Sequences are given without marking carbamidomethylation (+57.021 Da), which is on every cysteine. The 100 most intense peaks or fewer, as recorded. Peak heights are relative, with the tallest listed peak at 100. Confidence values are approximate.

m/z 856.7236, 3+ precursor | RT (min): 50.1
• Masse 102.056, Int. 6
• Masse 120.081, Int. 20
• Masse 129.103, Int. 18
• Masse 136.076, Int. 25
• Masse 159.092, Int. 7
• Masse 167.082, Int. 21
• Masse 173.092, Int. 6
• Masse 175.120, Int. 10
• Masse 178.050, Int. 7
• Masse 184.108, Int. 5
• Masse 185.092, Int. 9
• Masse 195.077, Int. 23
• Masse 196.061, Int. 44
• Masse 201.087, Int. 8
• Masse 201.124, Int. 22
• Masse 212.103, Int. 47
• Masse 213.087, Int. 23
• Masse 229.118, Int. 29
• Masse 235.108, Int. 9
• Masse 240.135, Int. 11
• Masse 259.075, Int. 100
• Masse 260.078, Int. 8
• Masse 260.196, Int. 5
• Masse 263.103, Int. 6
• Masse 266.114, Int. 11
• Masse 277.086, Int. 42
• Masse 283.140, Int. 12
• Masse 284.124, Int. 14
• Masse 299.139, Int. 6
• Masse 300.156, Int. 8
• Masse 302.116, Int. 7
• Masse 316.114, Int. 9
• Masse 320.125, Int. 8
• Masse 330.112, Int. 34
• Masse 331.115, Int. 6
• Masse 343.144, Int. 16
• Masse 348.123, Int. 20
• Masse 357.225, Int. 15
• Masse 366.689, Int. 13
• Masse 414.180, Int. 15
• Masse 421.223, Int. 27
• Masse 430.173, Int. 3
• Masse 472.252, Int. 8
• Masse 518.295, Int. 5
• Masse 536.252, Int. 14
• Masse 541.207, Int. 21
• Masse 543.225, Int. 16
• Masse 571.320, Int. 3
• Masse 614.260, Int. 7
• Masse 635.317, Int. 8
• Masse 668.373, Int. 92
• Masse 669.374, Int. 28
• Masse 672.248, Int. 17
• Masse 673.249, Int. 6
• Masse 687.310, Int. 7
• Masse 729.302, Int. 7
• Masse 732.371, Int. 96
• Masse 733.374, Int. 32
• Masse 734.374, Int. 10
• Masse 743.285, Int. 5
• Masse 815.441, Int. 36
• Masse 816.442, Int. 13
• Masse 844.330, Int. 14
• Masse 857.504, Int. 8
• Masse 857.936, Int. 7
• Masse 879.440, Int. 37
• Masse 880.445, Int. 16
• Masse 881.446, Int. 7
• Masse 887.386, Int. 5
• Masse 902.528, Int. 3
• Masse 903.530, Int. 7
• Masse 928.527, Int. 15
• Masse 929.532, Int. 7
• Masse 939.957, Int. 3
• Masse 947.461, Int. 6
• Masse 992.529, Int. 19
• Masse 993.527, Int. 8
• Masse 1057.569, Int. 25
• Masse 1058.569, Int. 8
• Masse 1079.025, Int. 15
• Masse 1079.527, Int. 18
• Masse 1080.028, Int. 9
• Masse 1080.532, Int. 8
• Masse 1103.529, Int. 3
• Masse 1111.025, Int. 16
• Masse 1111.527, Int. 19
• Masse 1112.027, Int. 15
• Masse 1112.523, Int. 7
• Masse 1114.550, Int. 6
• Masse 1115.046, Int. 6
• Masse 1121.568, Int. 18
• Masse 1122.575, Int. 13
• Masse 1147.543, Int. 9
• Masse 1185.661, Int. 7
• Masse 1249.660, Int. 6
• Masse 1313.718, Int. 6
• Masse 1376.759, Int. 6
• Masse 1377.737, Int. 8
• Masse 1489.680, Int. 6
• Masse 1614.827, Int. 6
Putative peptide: EM[Oxidation]APNMAEWDQKELFPVDVM[Oxidation]R (0.99)
Error: -0.2 ppm | Bond coverage: 12 of 20 | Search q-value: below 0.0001 | Species: Homo sapiens | Precursor neutral mass: 2567.149 Da
Assignments:
- 102.056: a1
- 120.081: imm F
- 159.092: imm W
- 173.092: int. AE-CO
- 175.120: y1
- 184.108: int. PN-CO
- 201.087: int. AE
- 212.103: int. PN
- 213.087: b2-CH4SO
- 259.075: b2-H2O
- 260.078: b2-H2O 13C
- 277.086: b2
- 283.140: int. APN
- 284.124: b3-CH4SO
- 302.116: int. WD
- 320.125: a3
- 330.112: b3-H2O
- 331.115: b3-H2O 13C
- 343.144: int. PNM
- 348.123: b3
- 357.225: y3-CH4SO
- 366.689: y6^2
- 414.180: int. APNM
- 421.223: y3
- 430.173: int. WDQ
- 472.252: y4-CH4SO
- 518.295: int. KELF
- 536.252: y4
- 541.207: b5-H2O
- 543.225: int. PNMAE
- 571.320: y5-CH4SO
- 635.317: y5
- 668.373: y6-CH4SO
- 669.374: y6-CH4SO 13C
- 672.248: b6-H2O
- 673.249: b6-H2O 13C
- 729.302: int. PNMAEW
- 732.371: y6
- 733.374: y6 13C
- 734.374: y6 13C2
- 743.285: b7-H2O
- 815.441: y7-CH4SO
- 816.442: y7-CH4SO 13C
- 879.440: y7
- 880.445: y7 13C
- 881.446: y7 13C2
- 928.527: y8-CH4SO
- 929.532: y8-CH4SO 13C
- 939.957: y15^2
- 992.529: y8
- 993.527: y8 13C
- 1057.569: y9-CH4SO
- 1058.569: y9-CH4SO 13C
- 1079.025: y18-CH4SO^2
- 1079.527: y18-CH4SO^2 13C
- 1080.028: y18-CH4SO^2 13C2
- 1080.532: y18-CH4SO^2 13C3
- 1111.025: y18^2
- 1111.527: y18^2 13C
- 1112.027: y18^2 13C2
- 1112.523: y18^2 13C3
- 1121.568: y9
- 1122.575: y9 13C
- 1185.661: y10-CH4SO
- 1249.660: y10
- 1313.718: y11-CH4SO
- 1614.827: y13-CH4SO

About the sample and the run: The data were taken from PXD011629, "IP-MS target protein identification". Sample conditions: material: SDS-PAGE gel band of immunoprecipitate; treatment: immunoprecipitation with monoclonal antibody; extract: antibody pull-down, in-gel digest. The proteins underwent trypsin digestion. These are HCD spectra.